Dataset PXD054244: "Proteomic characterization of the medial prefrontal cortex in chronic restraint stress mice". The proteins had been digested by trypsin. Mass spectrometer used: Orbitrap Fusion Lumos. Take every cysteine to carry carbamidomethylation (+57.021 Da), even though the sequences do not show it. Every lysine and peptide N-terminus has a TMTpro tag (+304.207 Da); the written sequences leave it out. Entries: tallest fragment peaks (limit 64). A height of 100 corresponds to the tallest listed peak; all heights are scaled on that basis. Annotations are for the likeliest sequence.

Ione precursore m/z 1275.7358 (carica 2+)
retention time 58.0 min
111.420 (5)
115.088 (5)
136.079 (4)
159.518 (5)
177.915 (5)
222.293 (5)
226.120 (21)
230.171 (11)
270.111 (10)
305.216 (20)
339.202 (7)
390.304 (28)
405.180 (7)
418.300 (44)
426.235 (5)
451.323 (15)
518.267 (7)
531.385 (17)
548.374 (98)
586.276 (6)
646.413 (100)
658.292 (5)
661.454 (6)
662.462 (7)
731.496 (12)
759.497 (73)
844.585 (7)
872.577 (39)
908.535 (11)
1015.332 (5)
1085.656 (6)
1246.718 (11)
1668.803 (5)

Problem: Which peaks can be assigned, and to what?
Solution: 226.12 is internal-PQ | 270.11 is internal-PDG | 305.22 is cleaved tag | 339.20 is internal-PQI | 390.30 is a1 | 418.30 is b1 | 426.24 is internal-PQIS | 451.32 is y1 | 531.39 is b2 | 548.37 is y2 | 646.41 is b3 | 661.45 is y3 | 731.50 is a4 | 759.50 is b4 | 844.59 is a5 | 872.58 is b5 | 1246.72 is y8

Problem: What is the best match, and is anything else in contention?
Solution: IIDLIPDGYPQISCLPK 0.99

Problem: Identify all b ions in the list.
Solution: b1, b2, b3, b4 and b5.

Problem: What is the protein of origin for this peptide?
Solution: Sodium/potassium-transporting ATPase subunit beta-3 (Atp1b3, P97370), residues 178 to 194.